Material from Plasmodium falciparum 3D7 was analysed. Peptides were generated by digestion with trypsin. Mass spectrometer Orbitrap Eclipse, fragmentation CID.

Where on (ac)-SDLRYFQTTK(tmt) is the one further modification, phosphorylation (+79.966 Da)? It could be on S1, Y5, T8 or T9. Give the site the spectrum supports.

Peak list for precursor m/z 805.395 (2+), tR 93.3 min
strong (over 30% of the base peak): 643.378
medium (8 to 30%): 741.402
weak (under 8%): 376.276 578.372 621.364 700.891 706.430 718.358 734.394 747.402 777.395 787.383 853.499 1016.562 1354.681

Checked against y8++ at 643.378, y9++ at 700.891 and y6 at 1016.562: S1 fits, no fit for Y5. For y8++ at 643.378, y5 at 853.499 and y6 at 1016.562, S1 gives a match and placement on T8 gives none. The ions y8++ at 643.378, y5 at 853.499 and y6 at 1016.562 fit S1 and not T9. S1 is the site: (ac)-S(ph)DLRYFQTTK(tmt).

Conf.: 0.99
Ions assigned: y1 376.276 | y3 578.372 | y8++ 643.378 | y9++ 700.891 | y4 706.430 | y5 853.499 | y6 1016.562